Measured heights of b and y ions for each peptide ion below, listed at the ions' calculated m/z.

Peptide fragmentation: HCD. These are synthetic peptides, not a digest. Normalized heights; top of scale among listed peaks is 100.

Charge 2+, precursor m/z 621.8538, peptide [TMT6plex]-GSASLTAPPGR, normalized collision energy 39
175.119 <62> = y1
232.140 <4> = y2
287.192 <21> = b1
329.193 <18> = y3
374.224 <25> = b2
426.246 <99> = y4
445.261 <24> = b3
497.283 <25> = y5
532.293 <58> = b4
598.331 <24> = y6
645.377 <55> = b5
711.415 <11> = y7
746.425 <100> = b6
798.447 <20> = y8
817.462 <94> = b7
869.484 <15> = y9
914.514 <3> = b8
956.516 <13> = y10

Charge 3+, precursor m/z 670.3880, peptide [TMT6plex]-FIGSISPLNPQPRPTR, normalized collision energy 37
175.119 <42> = y1
276.167 <2> = y2
313.690 <9> = y5 2+
373.219 <16> = y3
377.239 <41> = b1
426.246 <27> = y7 2+
483.267 <9> = y8 2+
490.323 <22> = b2
547.344 <13> = b3
588.336 <22> = y10 2+
626.373 <11> = y5
631.852 <13> = y11 2+
634.376 <48> = b4
688.394 <8> = y12 2+
731.910 <7> = y13 2+
747.460 <32> = b5
754.432 <3> = y6
760.421 <40> = y14 2+
816.963 <36> = y15 2+
818.972 <5> = b13 2+
834.492 <100> = b6
851.485 <26> = y7
918.022 <12> = b15 2+
965.528 <8> = y8
1044.629 <12> = b8
1158.672 <23> = b9
1175.664 <7> = y10
1262.696 <4> = y11

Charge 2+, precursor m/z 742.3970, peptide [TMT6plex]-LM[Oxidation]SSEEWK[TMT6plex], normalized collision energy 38
343.254 <100> = b1
376.276 <91> = y1
490.290 <14> = b2
562.355 <83> = y2
577.322 <4> = b3
664.354 <4> = b4
691.398 <39> = y3
793.396 <5> = b5
820.440 <16> = y4
907.472 <32> = y5
922.439 <11> = b6
994.504 <28> = y6
1108.518 <4> = b7
1141.540 <3> = y7

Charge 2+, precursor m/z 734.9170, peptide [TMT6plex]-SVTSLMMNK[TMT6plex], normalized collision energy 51
317.202 <100> = b1
376.276 <15> = y1
416.271 <37> = b2
490.319 <8> = y2
517.318 <38> = b3
604.350 <42> = b4
621.359 <4> = y3
717.434 <11> = b5

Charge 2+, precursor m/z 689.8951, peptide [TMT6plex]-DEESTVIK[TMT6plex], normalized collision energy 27
345.197 <45> = b1
376.276 <100> = y1
474.240 <49> = b2
489.360 <56> = y2
588.428 <19> = y3
603.282 <38> = b3
776.508 <50> = y5
791.362 <22> = b5
890.430 <54> = b6
905.551 <28> = y6
1003.515 <56> = b7
1034.593 <30> = y7

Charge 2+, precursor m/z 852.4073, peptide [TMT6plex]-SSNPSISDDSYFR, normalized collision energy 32
175.119 <30> = y1
317.202 <22> = b1
322.187 <5> = y2
404.234 <20> = b2
485.251 <4> = y3
518.277 <63> = b3
572.283 <100> = y4
593.772 <1> = y10 2+
687.310 <55> = y5
702.362 <19> = b5
802.337 <4> = y6
815.446 <24> = b6
889.369 <14> = y7
902.478 <7> = b7
1002.453 <6> = y8
1017.505 <29> = b8
1089.485 <6> = y9
1132.532 <42> = b9
1186.537 <42> = y10
1219.564 <11> = b10
1300.580 <8> = y11
1382.627 <7> = b11
1387.612 <12> = y12
1529.696 <9> = b12

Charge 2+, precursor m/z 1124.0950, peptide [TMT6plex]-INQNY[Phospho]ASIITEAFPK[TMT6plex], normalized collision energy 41
343.254 <25> = b1
376.276 <34> = y1
457.297 <23> = b2
473.328 <100> = y2
585.356 <15> = b3
620.397 <15> = y3
691.434 <8> = y4
699.399 <19> = b4
820.477 <2> = y5
921.524 <5> = y6
942.428 <8> = b5
1013.465 <8> = b6
1100.498 <8> = b7
1213.582 <4> = b8
1234.724 <2> = y9
1326.666 <2> = b9

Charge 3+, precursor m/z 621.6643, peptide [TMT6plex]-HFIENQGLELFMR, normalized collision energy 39
175.119 <42> = y1
184.118 <2> = b1 2+
257.652 <11> = b2 2+
306.159 <10> = y2
314.194 <13> = b3 2+
367.229 <88> = b1
378.716 <17> = b4 2+
435.737 <19> = b5 2+
453.228 <21> = y3
497.263 <3> = y8 2+
499.766 <7> = b6 2+
514.298 <100> = b2
528.277 <11> = b7 2+
566.312 <36> = y4
627.382 <37> = b3
695.354 <42> = y5
756.424 <24> = b4
808.439 <15> = y6
865.460 <45> = y7
870.467 <15> = b5
993.519 <5> = y8
1055.547 <3> = b7
1107.562 <5> = y9

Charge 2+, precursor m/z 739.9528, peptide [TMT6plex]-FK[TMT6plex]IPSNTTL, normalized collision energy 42
132.102 <6> = y1
233.150 <17> = y2
377.239 <37> = b1
472.820 <2> = b4 2+
516.336 <38> = b5 2+
573.358 <100> = b6 2+
623.882 <23> = b7 2+
632.325 <12> = y6
674.405 <7> = b8 2+
734.497 <65> = b2
847.581 <29> = b3
1031.665 <3> = b5
1102.667 <4> = y8
1145.708 <7> = b6

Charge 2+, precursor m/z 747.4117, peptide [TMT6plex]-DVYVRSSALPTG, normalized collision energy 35
177.087 <10> = y2
274.140 <100> = y3
345.197 <34> = b1
387.224 <7> = y4
444.266 <12> = b2
475.269 <6> = b6 2+
518.785 <6> = b7 2+
554.303 <29> = b8 2+
607.329 <13> = b3
610.845 <63> = b9 2+
659.372 <19> = b10 2+
706.397 <11> = b4
709.896 <18> = b11 2+
788.426 <4> = y8
862.498 <2> = b5
887.495 <5> = y9
949.530 <2> = b6
1050.558 <10> = y10
1107.600 <9> = b8
1149.626 <18> = y11
1220.684 <23> = b9

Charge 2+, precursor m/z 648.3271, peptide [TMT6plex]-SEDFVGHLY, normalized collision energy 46
182.081 <1> = y1
317.202 <5> = b1
446.245 <7> = b2
561.272 <100> = b3
708.340 <43> = b4
807.409 <14> = b5
864.430 <16> = b6

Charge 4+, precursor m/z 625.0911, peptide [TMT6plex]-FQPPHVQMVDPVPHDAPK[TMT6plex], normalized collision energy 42
237.168 <2> = y2 2+
376.276 <57> = y1
377.239 <12> = b1
398.729 <32> = y5 2+
418.734 <95> = b5 2+
447.256 <20> = y6 2+
468.269 <31> = b6 2+
473.328 <100> = y2
505.297 <98> = b2
532.298 <95> = b7 2+
544.366 <53> = y3
597.818 <29> = b8 2+
602.350 <8> = b3
647.352 <8> = b9 2+
659.393 <42> = y4
699.403 <3> = b4
704.866 <38> = b10 2+
753.392 <4> = b11 2+
796.451 <7> = y5
836.462 <15> = b5
893.504 <10> = y6
935.530 <6> = b6
1063.589 <1> = b7

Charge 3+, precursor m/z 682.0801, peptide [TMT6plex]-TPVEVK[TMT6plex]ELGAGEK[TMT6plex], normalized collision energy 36
331.218 <56> = b1
376.276 <33> = y1
505.318 <3> = y2
527.339 <4> = b3
556.858 <8> = b6 2+
562.340 <14> = y3
621.379 <25> = b7 2+
633.377 <8> = y4
645.395 <10> = y8 2+
656.382 <11> = b4
690.398 <30> = y5
694.929 <17> = y9 2+
706.432 <7> = b9 2+
741.950 <6> = b10 2+
755.450 <4> = b5
759.451 <11> = y10 2+
770.461 <3> = b11 2+
803.482 <16> = y6
808.985 <4> = y11 2+
834.982 <9> = b12 2+
857.511 <100> = y12 2+
932.525 <10> = y7
1289.783 <3> = y8
1388.851 <1> = y9

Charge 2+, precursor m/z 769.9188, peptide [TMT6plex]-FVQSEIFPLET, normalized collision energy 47
120.066 <8> = y1
249.108 <2> = y2
377.239 <51> = b1
459.245 <3> = y4
476.307 <45> = b2
604.366 <51> = b3
691.398 <47> = b4
820.440 <100> = b5
933.524 <17> = b6
1080.593 <2> = b7